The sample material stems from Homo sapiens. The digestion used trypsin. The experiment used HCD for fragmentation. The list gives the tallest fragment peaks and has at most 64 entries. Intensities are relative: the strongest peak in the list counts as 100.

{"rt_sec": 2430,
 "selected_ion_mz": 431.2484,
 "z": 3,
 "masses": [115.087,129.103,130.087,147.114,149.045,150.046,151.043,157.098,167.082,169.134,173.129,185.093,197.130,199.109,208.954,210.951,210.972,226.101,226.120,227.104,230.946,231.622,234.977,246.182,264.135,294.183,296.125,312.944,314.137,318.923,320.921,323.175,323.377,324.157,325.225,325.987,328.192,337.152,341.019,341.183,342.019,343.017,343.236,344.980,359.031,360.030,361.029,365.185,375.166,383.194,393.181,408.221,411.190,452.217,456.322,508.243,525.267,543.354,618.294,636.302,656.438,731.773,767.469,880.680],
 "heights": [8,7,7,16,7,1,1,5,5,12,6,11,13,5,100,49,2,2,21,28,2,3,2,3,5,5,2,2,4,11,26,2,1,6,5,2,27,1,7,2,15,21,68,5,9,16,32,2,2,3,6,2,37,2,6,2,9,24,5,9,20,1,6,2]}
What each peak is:
| m/z | ion |
|---|---|
| 147.11 | y1 |
| 246.18 | y2 |
| 343.24 | y3 |
| 456.32 | y4 |
| 543.35 | y5 |
| 656.44 | y6 |
| 185.09 | b2 |
| 411.19 | b4 |
| 508.24 | b5 |
| 636.30 | b6 |
| 129.10 | y1-H2O |
| 130.09 | y1-NH3 |
| 325.23 | y3-H2O |
| 767.47 | y7-NH3 |
| 167.08 | b2-H2O |
| 264.14 | b3-H2O |
| 393.18 | b4-H2O |
| 618.29 | b6-H2O |
| 157.10 | a2 |
| 383.19 | a4 |
| 296.13 | internal SPE-H2O |
| 314.14 | internal SPE |
| 324.16 | internal PEP |
| 452.22 | internal PEPQ |
Candidate: PSPEPQISIPVK
Probability: 99%
Molecular formula: C59H98N14O18
Monoisotopic mass: 1290.7184 Da
Precursor mass error: +3.9 ppm
Intensity explained: 36%
Bonds covered: 9 of 11
Protein match: Pyruvate dehydrogenase protein X component, mitochondrial (PDHX, O00330)
Neutral mass: 1290.723 Da